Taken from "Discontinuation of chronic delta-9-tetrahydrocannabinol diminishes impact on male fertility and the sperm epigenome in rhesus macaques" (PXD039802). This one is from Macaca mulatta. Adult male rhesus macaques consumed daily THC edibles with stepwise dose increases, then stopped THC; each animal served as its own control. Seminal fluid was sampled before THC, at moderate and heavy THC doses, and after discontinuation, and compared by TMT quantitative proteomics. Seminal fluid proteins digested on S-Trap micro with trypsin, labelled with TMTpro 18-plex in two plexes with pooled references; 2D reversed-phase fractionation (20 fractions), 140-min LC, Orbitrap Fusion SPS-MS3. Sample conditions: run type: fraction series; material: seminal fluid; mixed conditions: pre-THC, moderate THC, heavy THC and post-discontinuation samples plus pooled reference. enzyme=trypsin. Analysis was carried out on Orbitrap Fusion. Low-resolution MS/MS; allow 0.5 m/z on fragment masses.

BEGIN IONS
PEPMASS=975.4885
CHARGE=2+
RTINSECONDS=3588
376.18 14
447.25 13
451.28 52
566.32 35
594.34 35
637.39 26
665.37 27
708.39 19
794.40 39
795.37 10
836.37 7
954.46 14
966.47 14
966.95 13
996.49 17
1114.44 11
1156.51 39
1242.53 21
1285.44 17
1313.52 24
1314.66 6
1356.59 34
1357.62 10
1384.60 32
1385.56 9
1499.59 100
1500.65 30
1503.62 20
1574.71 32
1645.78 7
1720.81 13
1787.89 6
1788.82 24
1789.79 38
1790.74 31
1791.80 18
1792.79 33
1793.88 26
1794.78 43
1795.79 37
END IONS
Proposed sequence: [TMTpro]-AAFAEC[Carbamidomethyl]C[Carbamidomethyl]QAADK[TMTpro] (99%)
Formula: C70[13C]14H134N18[15N]4O26S2
Precursor error: -0.4 ppm
Explained intensity: 71%
Bond coverage: 11 of 11
Residues the ladder does not order: none
Ions assigned: b11 at 1499.59, y1 at 451.28, b5 at 794.40, y7 at 1156.51, b3 at 594.34, y2 or a3 at 566.32, y9 at 1356.59, b10 at 1384.60, y11 at 1574.71, b11 iso1 at 1500.65, b4 at 665.37, y3 at 637.39, b9 at 1313.52, b8 at 1242.53, y10 at 1503.62, y4 at 708.39, y8 at 1285.44, y6 at 996.49, b6 at 954.46, parent-H2O++ at 966.47, b1 at 376.18, b2 at 447.25, b7 at 1114.44, b5 iso1 at 795.37, y9 iso1 at 1357.62, b10 iso1 at 1385.56, y5 at 836.37, b9 iso1 at 1314.66